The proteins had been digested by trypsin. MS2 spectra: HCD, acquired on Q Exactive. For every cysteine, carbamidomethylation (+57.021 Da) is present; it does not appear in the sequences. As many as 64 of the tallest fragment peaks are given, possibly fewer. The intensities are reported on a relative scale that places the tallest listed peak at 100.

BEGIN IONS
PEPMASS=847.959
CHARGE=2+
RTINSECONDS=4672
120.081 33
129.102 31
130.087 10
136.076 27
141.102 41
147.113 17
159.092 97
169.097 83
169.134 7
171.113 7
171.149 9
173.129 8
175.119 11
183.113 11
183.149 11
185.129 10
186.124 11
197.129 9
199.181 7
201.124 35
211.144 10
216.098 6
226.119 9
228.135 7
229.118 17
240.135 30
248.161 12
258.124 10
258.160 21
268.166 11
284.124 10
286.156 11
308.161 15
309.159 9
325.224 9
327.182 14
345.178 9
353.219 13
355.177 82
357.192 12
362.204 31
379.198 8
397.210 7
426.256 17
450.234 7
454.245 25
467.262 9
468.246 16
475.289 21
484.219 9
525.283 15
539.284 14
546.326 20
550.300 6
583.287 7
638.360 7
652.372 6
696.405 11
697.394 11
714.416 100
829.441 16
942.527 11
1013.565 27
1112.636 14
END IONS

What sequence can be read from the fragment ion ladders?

The precursor ion (m/z 847.959, charge 2+) has a neutral mass of 1693.903 Da.

Here is the y series, read from the C-terminus and starting from water plus a proton (19.018):
y1 147.113: +128.095 = K
y2 248.161: +101.048 = T
y3 362.204: +114.043 = N
y4 475.289: +113.085 = L/I
y5 546.326: +71.037 = A
y7 714.416: +168.090 = a gap that could be A + P
y8 829.441: +115.025 = D
y9 942.527: +113.086 = L/I
y10 1013.565: +71.038 = A
y11 1112.636: +99.071 = V
The last y ion falls 582.27 short of MH+, which corresponds to a gap, left open

For the b series, read from the N-terminus and start from a proton (1.007):
b2 229.118: +228.111 = a gap that could be D + L/I, or E + V, or M + P
b4 397.210: +168.092 = a gap that could be A + P
b5 583.287: +186.077 = W

These singly charged ions give only part of the sequence: {228.111}{168.092}WVALD{168.090}ALNTK. L is written for L/I.

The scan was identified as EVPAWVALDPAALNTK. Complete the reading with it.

228.111 = EV (calculated 228.111)
168.092 = PA (calculated 168.090)
168.090 = PA (calculated 168.090)
Calculated mass 1693.904 Da; observed 1693.903 Da.

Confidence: almost certain
Peaks accounted for:
714.42  y7
159.09  W immonium
169.10  internal-PA
355.18  internal-PAW
141.10  internal-PA-28
201.12  a2
362.20  y3
129.10  y1-18
240.14  internal-PAA
1013.57  y10
454.25  internal-VPAW
475.29  y4
258.16  internal-WV-28
546.33  y5
229.12  b2
147.11  y1
829.44  y8
308.16  b3-18
525.28  internal-PAWVA
1112.64  y11
353.22  internal-PAAL
248.16  y2
357.19  internal-AWV
286.16  internal-WV
942.53  y9
697.39  y7-17
696.41  y7-18
268.17  internal-VPA
130.09  y1-17
185.13  internal-AL
284.12  internal-DPA
258.12  internal-AW
345.18  y3-17
467.26  internal-PAALN
197.13  internal-VP
379.20  b4-18
228.14  internal-LN
583.29  b5
169.13  internal-VP-28
397.21  b4
171.11  internal-VA
216.10  internal-NT